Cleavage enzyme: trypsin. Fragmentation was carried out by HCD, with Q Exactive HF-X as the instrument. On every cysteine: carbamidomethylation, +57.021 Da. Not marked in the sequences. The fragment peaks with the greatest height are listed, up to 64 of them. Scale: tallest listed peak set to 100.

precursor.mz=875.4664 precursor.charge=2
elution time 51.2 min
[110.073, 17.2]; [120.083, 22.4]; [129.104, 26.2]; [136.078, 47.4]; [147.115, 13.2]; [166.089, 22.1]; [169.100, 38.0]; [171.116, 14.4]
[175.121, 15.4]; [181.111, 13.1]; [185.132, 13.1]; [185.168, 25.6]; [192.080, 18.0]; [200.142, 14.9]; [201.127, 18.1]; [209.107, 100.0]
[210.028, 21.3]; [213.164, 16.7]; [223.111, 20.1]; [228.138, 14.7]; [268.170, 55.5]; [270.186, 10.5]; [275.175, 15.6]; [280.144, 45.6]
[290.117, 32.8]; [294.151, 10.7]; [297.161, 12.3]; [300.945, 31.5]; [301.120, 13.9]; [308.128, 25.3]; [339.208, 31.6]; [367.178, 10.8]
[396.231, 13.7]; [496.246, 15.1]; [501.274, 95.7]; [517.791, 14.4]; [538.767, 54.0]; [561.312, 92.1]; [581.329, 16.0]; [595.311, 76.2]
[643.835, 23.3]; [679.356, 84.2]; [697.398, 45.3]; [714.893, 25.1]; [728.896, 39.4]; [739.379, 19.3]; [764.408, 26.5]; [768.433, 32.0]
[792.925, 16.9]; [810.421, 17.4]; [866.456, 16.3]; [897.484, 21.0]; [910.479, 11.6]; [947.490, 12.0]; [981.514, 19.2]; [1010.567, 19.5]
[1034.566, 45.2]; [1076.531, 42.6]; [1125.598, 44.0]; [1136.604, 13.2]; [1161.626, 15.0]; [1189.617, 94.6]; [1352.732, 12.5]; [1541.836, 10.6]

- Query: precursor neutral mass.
  Result 1748.918 Da; calc: (m/z − 1.00728) × 2.

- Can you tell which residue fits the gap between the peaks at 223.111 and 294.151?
  The step is 71.040; alanine (A) has residue mass 71.037 and matches it.

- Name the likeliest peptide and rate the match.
  AHASTTGIAHEIPAVAGF
Probability: 99%

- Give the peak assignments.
  - b2, 209.107
- b12, 1189.617
- y6, 561.312
- b14²⁺, 679.356
- b12²⁺, 595.311
- int. PAV, 268.170
- b11²⁺, 538.767
- b3, 280.144
- b11, 1076.531
- b15²⁺, 728.896
- int. PA, 169.100
- int. PAVA, 339.208
- b16²⁺, 764.408
- b13²⁺, 643.835
- immonium F, 120.083
- y1, 166.089
- y2, 223.111
- b8, 739.379
- b9, 810.421
- immonium H, 110.073
- b17²⁺, 792.925
- parent-H2O²⁺, 866.456
- a12, 1161.626
- int. VAG, 228.138
- int. GI, 171.116
- int. PAVAG, 396.231
- int. IA, 185.132
- a2, 181.111
- b10, 947.490
- b4, 367.178
- y3, 294.151

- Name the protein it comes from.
  Phosphoglycerate kinase (pgk, A0A1D2KJJ8, Brochothrix thermosphacta), residues 152 to 169.

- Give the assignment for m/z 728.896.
  The peak at m/z 728.896 is assigned to b15²⁺, which represents the first 15 residues (AHASTTGIAHEIPAV), charge 2+.

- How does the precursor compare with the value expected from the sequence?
  We calculate m/z 875.4496, so the error is +19.2 ppm.

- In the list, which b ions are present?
  b2, b3, b4, b8, b9, b10, b11, b12, b13, b14, b15, b16 and b17.